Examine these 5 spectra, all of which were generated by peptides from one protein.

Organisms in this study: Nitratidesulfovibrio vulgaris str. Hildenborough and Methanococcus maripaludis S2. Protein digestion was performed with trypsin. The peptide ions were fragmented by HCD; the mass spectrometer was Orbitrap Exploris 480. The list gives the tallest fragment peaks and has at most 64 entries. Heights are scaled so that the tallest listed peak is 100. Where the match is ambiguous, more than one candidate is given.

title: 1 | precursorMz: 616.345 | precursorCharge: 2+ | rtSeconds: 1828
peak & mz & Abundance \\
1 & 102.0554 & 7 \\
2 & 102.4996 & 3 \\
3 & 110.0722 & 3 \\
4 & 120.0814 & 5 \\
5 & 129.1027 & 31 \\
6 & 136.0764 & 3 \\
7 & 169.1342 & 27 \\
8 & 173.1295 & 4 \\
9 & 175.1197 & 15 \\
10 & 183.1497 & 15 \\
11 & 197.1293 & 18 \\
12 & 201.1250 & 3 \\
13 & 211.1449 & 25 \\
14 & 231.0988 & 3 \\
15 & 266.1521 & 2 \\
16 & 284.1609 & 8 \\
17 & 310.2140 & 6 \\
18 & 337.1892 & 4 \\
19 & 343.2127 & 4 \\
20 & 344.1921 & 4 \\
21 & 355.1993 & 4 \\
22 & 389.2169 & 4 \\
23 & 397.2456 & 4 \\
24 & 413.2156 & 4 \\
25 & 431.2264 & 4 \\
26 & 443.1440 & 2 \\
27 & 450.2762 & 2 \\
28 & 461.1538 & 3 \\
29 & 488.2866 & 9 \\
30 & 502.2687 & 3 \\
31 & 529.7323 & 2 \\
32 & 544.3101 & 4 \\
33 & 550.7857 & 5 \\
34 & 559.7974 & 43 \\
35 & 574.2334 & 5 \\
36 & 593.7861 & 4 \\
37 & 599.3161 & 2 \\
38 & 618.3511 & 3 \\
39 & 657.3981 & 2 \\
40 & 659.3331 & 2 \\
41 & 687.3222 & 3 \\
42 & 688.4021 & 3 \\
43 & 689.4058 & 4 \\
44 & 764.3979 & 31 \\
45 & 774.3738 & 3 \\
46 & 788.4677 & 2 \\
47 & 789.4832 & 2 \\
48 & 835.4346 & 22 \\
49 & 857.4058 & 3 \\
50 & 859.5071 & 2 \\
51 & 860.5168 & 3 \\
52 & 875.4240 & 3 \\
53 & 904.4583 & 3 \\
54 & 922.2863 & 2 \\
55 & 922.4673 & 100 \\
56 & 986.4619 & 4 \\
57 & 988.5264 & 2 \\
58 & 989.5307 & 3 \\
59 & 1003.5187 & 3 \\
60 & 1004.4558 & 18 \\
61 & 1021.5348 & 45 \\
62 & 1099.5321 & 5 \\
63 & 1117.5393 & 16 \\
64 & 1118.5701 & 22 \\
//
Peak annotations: 175.1197: y1 +R, 389.2169: y3 +VD, 488.2866: y4 +V, 764.3979: y6 +FE, 835.4346: y7 +A, 922.4673: y8 +S, 1021.5348: y9 +V, 559.7974: y10 2+ +P, 211.1449: b2 +LP, 310.2140: b3 +V, 397.2456: b4 +S, 599.3161: y5-H2O, 904.4583: y8-H2O, 1003.5187: y9-H2O, 502.2687: y9-H2O 2+, 450.2762: b5-H2O, 183.1497: a2, 169.1342: int PV-CO, 197.1293: int PV, 266.1521: int PVS-H2O, 284.1609: int PVS, 355.1993: int PVSA, 102.0554: imm(E), 120.0814: imm(F)
Candidates:
1. LPVSAFEVVDR, probability 99%

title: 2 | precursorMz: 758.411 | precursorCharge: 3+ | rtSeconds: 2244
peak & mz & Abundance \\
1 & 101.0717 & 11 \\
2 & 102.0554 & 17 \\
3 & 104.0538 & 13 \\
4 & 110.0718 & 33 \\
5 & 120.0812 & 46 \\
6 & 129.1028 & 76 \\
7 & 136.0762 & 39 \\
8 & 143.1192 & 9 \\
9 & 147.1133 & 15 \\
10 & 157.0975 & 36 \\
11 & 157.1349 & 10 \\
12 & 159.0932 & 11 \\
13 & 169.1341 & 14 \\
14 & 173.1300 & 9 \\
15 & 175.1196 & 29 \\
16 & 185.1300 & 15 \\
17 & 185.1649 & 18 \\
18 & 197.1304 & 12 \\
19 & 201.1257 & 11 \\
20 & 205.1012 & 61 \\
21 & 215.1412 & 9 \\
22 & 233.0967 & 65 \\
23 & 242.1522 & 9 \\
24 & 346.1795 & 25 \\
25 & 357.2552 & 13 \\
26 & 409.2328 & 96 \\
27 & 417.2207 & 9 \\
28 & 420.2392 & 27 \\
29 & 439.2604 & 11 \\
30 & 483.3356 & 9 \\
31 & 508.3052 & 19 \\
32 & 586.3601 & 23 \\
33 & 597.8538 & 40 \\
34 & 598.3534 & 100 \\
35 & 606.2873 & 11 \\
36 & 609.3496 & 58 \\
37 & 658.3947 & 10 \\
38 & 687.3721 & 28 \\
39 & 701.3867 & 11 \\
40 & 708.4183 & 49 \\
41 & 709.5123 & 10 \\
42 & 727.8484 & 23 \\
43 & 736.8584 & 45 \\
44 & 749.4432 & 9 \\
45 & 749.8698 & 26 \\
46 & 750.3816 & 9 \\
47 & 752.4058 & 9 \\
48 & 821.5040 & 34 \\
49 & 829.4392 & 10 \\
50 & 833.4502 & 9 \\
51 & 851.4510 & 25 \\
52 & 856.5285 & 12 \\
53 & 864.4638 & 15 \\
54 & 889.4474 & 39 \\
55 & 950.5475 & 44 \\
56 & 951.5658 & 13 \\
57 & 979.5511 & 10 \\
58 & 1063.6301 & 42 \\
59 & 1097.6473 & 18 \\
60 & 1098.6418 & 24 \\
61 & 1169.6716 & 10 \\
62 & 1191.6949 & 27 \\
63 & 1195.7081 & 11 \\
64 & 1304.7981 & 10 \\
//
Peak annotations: 175.1196: y1 +R, 409.2328: y3 +PH, 508.3052: y4 +V, 609.3496: y5 +T, 708.4183: y6 +V, 821.5040: y7 +L, 950.5475: y8 +E, 1063.6301: y9 +L, 1191.6949: y10 +Q, 233.0967: b2 +TM, 346.1795: b3 +L, 417.2207: b4 +A, 205.1012: a2, 752.4058: precursor-H2O 3+, 157.1349: int LA-CO, 169.1341: int VP-CO, 173.1300: int VT-CO, 185.1300: int LA, 197.1304: int VP, 201.1257: int VT, 242.1522: int LQ, 101.0717: imm(Q), 102.0554: imm(E), 104.0538: imm(M), 110.0718: imm(H), 136.0762: imm(Y)
Candidates:
1. TMLASYTSNLQLELVTVPHR, probability 99%

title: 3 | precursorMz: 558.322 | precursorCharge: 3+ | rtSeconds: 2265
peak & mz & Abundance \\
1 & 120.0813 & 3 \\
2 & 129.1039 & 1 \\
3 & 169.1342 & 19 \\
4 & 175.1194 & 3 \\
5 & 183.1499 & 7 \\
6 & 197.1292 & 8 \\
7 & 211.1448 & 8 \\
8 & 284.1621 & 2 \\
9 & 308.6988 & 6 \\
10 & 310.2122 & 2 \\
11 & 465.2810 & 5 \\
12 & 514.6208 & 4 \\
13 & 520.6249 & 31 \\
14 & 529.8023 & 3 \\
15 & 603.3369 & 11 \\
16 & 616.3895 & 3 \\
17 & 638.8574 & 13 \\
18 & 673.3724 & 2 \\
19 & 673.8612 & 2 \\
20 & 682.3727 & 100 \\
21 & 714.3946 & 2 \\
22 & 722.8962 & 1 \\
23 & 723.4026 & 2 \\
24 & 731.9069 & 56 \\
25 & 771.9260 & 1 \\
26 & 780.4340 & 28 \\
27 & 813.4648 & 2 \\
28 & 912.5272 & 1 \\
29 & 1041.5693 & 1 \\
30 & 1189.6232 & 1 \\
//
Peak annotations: 175.1194: y1 +R, 616.3895: y5, 308.6988: y5 2+, 465.2810: y8 2+ +VVD, 529.8023: y9 2+ +E, 603.3369: y10 2+ +F, 638.8574: y11 2+ +A, 682.3727: y12 2+ +S, 731.9069: y13 2+ +V, 780.4340: y14 2+ +P, 520.6249: y14 3+, 211.1448: b2 +LP, 310.2122: b3 +V, 714.3946: b13 2+, 813.4648: y7-NH3, 912.5272: y8-NH3, 1041.5693: y9-NH3, 673.3724: y12-H2O 2+, 673.8612: y12-NH3 2+, 722.8962: y13-H2O 2+, 771.9260: y14-NH3 2+, 183.1499: a2, 169.1342: int PV-CO, 197.1292: int PV, 284.1621: int PVS, 120.0813: imm(F), 723.4026: y13-H2O 2+ isotope
Candidates:
1. LPVSAFEVVDRLTAR, probability 99%

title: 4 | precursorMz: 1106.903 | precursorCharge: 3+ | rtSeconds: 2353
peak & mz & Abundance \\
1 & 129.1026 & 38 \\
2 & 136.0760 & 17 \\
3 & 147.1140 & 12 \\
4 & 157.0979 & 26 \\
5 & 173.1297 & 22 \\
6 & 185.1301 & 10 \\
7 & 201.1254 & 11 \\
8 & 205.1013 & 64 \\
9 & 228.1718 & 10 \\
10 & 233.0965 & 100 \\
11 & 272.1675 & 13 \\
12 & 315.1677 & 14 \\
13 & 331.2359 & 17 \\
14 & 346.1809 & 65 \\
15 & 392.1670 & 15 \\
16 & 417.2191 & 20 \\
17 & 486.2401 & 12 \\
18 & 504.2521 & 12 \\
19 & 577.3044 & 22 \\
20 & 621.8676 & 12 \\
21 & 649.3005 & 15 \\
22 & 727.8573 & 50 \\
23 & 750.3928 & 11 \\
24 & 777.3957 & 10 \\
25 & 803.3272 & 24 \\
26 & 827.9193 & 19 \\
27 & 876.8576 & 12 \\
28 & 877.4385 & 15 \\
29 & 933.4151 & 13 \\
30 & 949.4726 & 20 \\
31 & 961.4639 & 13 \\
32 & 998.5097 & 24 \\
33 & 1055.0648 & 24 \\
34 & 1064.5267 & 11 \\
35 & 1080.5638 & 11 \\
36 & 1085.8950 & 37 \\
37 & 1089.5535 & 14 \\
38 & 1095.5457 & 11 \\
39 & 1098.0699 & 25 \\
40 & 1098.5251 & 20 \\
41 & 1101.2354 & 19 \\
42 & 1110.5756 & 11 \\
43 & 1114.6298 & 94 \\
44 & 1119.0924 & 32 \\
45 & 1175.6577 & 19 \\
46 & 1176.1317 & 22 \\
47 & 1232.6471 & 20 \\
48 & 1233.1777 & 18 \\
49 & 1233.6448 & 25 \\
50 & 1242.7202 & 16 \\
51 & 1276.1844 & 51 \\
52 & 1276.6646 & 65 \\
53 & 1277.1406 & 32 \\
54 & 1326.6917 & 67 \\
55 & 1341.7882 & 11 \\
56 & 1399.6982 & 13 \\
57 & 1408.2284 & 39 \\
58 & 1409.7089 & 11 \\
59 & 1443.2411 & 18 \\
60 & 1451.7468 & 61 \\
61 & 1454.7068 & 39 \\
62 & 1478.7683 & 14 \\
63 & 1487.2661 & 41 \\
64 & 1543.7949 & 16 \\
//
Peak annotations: 147.1140: y1 +K, 331.2359: y3 +AL, 577.3044: y5 +MD, 949.4726: y9, 1454.7068: y13, 727.8573: y13 2+, 777.3957: y14 2+ +V, 827.9193: y15 2+ +T, 998.5097: y18 2+ +ELV, 1055.0648: y19 2+ +L, 1119.0924: y20 2+ +Q, 1232.6471: y22 2+ +NL, 1276.1844: y23 2+ +S, 1326.6917: y24 2+ +T, 1408.2284: y25 2+ +Y, 1451.7468: y26 2+ +S, 1487.2661: y27 2+ +A, 1543.7949: y28 2+ +L, 233.0965: b2 +TM, 346.1809: b3 +L, 417.2191: b4 +A, 504.2521: b5 +S, 129.1026: y1-H2O, 1110.5756: y20-NH3 2+, 1399.6982: y25-NH3 2+, 1443.2411: y26-NH3 2+, 1478.7683: y27-NH3 2+, 486.2401: b5-H2O, 649.3005: b6-H2O, 1064.5267: b10-H2O, 205.1013: a2, 1101.2354: precursor-NH3 3+, 173.1297: int VT-CO, 185.1301: int LA, 201.1254: int VT, 315.1677: int SNL, 136.0760: imm(Y)
Candidates:
1. TMLASYTSNLQLELVTVPHRDGLSDMDALK, probability 99%

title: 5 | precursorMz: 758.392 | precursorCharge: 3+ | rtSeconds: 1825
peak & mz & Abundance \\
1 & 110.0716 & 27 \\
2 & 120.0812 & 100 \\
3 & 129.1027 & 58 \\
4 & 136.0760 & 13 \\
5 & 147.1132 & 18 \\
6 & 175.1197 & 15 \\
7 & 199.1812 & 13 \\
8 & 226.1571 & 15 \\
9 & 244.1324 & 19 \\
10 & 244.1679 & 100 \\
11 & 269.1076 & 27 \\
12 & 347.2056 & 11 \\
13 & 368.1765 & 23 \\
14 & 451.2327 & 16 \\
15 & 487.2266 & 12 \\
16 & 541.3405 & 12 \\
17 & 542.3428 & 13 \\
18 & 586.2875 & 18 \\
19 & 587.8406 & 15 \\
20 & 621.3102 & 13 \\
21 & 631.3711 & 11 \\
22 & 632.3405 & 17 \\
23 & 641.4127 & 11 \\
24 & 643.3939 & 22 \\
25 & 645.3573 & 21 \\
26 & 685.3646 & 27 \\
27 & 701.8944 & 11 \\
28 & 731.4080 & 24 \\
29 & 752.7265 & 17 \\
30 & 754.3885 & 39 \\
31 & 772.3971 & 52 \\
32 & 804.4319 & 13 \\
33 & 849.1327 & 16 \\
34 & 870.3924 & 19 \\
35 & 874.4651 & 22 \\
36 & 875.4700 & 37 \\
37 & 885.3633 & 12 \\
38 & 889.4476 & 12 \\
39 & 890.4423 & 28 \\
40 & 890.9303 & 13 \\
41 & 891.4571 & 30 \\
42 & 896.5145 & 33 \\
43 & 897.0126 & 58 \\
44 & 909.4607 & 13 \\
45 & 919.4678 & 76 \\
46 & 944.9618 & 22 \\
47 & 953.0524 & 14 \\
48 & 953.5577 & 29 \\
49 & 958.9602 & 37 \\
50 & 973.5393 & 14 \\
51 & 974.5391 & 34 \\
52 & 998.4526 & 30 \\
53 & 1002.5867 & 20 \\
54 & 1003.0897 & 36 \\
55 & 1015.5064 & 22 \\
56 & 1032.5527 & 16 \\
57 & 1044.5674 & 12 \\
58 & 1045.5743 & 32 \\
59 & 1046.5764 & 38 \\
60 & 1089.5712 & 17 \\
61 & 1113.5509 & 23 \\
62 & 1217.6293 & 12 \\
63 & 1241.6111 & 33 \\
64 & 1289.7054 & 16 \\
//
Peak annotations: 147.1132: y1 +K, 244.1679: y2 +P, 631.3711: y5 +HHI, 909.4607: y7 +YD, 1113.5509: y9 +GF, 1241.6111: y11 +GA, 621.3102: y11 2+, 487.2266: b4, 685.3646: b6 +VV, 772.3971: b7 +S, 919.4678: b8 +F, 1032.5527: b9 +L, 1089.5712: b10 +G, 1217.6293: b12 +AG, 958.9602: b17 2+, 1015.5064: b18 2+ +I, 129.1027: y1-H2O, 226.1571: y2-H2O, 891.4571: y7-H2O, 754.3885: b7-H2O, 451.2327: b8-H2O 2+, 110.0716: imm(H), 120.0812: imm(F), 136.0760: imm(Y)
Candidates:
1. NRTDVVSFLGAGFYDHHIPK, probability 99%
Looks chimeric with: ILDKAVAEIVDTAR/2 at m/z 757.44, with 175.1197: y1, 347.2056: y3, 541.3405: b5, 874.4651: y8, 973.5393: y9, 1044.5674: y10

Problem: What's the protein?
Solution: Probable glycine dehydrogenase (decarboxylating) subunit 1 (gcvPA, Q72C59, Nitratidesulfovibrio vulgaris).

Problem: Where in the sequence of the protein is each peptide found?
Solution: NRTDVVSFLGAGFYDHHIPK (61-80), TMLASYTSNLQLELVTVPHR (165-184), TMLASYTSNLQLELVTVPHRDGLSDMDALK (165-194), LPVSAFEVVDR (386-396), LPVSAFEVVDRLTAR (386-400).

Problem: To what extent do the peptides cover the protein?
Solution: 15% of the protein: 65 of 443 residues.